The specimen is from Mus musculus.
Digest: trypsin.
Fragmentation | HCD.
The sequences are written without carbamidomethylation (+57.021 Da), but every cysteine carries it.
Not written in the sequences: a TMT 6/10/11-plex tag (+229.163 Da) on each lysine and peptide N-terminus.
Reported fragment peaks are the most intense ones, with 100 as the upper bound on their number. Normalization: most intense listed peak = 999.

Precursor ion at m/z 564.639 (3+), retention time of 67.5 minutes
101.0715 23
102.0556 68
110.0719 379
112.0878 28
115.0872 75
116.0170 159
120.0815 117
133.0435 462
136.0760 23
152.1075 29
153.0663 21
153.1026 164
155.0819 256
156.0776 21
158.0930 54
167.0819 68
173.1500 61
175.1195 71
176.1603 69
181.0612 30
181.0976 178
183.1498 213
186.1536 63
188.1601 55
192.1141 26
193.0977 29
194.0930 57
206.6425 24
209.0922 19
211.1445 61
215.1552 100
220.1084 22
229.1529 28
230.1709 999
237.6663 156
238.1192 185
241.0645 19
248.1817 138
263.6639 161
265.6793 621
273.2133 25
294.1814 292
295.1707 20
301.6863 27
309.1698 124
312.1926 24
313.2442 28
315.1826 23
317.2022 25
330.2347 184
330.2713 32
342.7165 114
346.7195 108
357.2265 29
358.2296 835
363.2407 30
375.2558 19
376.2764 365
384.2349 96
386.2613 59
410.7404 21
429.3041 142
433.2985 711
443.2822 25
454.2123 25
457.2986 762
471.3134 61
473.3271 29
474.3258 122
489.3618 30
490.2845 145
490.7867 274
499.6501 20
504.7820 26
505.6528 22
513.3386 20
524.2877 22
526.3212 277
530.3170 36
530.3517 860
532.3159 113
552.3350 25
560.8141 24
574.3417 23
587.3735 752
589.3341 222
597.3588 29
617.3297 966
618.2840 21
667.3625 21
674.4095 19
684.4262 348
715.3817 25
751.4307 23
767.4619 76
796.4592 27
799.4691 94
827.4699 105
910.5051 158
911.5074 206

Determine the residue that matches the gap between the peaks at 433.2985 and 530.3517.
A gap of 97.0532 fits proline (P), residue mass 97.0528.

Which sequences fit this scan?
QVCPLT[+79.9663]PGPGK
How sure: almost certain

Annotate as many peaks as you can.
immonium Q 101.0715 | immonium C(cam) 133.0435 | PG internal 155.0819 | PL-28 internal 183.1498 | PL internal 211.1445 | cleaved tag 230.1709 | y(3)^2 265.6793 | a(1) 330.2347 | y(5)^2 342.7165 | b(1) 358.2296 | y(1) 376.2764 | y(6)-98^2 384.2349 | a(2) 429.3041 | y(2) 433.2985 | b(2) 457.2986 | y(3) 530.3517 | y(4) 587.3735 | a(3) 589.3341 | b(3) 617.3297 | y(5) 684.4262 | y(6)-98 767.4619 | a(5) 799.4691 | b(5) 827.4699 | b(6)-98 910.5051

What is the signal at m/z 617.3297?
mz=617.3297; ion=b(3); description=the first 3 residues (QVC), charge 1+

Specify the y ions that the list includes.
y1, y2, y3, y4 and y5.

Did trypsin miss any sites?
None present.